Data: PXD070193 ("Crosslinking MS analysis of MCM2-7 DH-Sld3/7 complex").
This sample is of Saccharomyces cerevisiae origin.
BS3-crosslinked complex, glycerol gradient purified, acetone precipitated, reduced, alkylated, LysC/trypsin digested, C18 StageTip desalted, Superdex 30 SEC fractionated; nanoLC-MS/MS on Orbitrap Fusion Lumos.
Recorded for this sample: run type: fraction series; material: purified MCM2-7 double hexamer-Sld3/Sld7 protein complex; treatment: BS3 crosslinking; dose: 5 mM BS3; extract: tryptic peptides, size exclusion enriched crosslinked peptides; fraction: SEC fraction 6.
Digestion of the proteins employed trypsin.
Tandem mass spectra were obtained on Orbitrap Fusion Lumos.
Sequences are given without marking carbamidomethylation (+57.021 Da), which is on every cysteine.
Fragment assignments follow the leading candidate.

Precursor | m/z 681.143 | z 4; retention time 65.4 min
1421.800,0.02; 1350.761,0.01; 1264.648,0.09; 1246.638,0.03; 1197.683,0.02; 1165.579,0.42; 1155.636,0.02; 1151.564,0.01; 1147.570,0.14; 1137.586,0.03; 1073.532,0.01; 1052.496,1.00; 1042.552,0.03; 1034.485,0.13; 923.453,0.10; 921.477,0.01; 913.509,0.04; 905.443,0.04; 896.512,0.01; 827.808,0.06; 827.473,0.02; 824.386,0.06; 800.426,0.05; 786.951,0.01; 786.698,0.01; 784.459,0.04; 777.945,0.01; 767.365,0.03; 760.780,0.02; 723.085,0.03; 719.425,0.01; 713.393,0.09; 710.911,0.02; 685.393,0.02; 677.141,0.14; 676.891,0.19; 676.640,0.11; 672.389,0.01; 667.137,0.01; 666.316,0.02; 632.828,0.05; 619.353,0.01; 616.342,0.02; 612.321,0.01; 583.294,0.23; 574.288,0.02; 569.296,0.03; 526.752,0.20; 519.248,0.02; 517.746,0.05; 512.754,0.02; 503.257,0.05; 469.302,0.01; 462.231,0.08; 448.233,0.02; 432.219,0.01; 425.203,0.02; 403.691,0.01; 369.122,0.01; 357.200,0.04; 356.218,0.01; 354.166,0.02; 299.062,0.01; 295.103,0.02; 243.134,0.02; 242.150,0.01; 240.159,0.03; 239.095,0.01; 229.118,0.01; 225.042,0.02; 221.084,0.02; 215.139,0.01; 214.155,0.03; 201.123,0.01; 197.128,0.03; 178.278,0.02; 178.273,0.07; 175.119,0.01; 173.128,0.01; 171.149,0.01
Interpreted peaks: y1 +R at 175.119; y3 +QE at 432.219; y4 +A at 503.257; y5 +I at 616.342; y6 +P at 713.393; y6^2+ at 357.200; y7 +S at 800.426; y8 +L at 913.509; y9 +E at 1042.552; y10 +L at 1155.636; y14^2+ at 777.945; y18^3+ at 685.393; y19^3+ +I at 723.085; y20^3+ +I at 760.780; y21^3+ +A at 784.459; y22^3+ +E at 827.473; b2 +QL at 242.150; b3-NH3 at 354.166; b4-NH3 at 425.203; b12-NH3 at 1350.761; b13-NH3 at 1421.800; b13-H2O^2+ at 710.911; b16-NH3^2+ at 896.512; a2 at 214.155; parent-H2O^4+ at 676.640; parent-NH3^4+ at 676.891; int LEL at 356.218; parent-NH3^4+ isotope at 677.141; y22^3+ isotope at 827.808
Call: QLEAIIRITESLAKLELSPIAQER, 0.99
PTMs: none; Chemical formula: C120H209N33O38; Explained intensity: 26%; Cleavages seen: 15 of 23; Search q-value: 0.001; Organism: Saccharomyces cerevisiae; Precursor neutral mass: 2720.543 Da; Order not fixed by the main ion series: Q1-L2, R7-E10, S11-K14, Q22-E23